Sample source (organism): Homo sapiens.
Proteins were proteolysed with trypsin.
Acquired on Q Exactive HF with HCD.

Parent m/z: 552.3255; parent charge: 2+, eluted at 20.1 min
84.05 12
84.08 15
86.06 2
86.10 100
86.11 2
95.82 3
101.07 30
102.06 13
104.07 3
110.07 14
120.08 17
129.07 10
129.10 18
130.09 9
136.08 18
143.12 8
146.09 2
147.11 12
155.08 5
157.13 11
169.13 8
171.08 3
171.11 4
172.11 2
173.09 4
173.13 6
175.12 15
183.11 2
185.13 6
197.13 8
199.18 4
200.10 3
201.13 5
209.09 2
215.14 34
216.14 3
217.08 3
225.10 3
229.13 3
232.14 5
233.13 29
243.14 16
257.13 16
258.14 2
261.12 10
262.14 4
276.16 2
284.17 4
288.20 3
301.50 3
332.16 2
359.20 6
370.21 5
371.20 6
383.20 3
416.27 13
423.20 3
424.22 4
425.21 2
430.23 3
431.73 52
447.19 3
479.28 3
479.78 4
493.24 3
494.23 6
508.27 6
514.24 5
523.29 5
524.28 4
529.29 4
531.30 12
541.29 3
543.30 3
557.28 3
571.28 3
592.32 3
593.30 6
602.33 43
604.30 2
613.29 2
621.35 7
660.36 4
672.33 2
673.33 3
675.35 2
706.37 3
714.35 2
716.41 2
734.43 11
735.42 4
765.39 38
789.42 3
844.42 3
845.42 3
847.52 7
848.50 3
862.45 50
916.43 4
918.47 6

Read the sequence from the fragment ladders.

The precursor at m/z 552.3255, charge 2+, has a neutral mass of 1102.636 Da.

y ions: C-terminus first, starting mass water plus a proton (19.018):
y1 147.11: +128.09 = K
y2 284.17: +137.06 = H
y3 371.20: +87.03 = S
y4 508.27: +137.07 = H
y5 621.35: +113.08 = L/I
y6 734.43: +113.08 = L/I
y7 847.52: +113.09 = L/I
Last y ion to whole peptide (MH+): 256.12 = a gap consistent with Q + Q

Here is the b series, read from the N-terminus and starting from a proton (1.007):
b ion 129.07: +128.06 = a gap, perhaps Q, or A + G
b ion 257.13: +128.06 = Q
b ion 370.21: +113.08 = L/I

Result: <128.06>QLLLHSHK, incomplete where a mass is shown. Leu and Ile weigh the same, so both are written L.

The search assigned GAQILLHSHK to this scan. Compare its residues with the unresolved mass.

- GA: calculated 128.059, observed 128.06
The peptide's calculated mass is 1102.625 Da.

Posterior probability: 0.99
Assigned peaks:
147.11	y1
284.17	y2
371.20	y3
508.27	y4
621.35	y5
734.43	y6
847.52	y7
129.07	b2
257.13	b3
370.21	b4
479.28	b9^2
129.10	y1-H2O
130.09	y1-NH3
359.20	y6-NH3^2
479.78	y8-NH3^2
716.41	b7-NH3
101.07	a2
229.13	a3
84.05	imm. Q-NH3
84.08	imm. K-NH3
86.10	imm. L/I
110.07	imm. H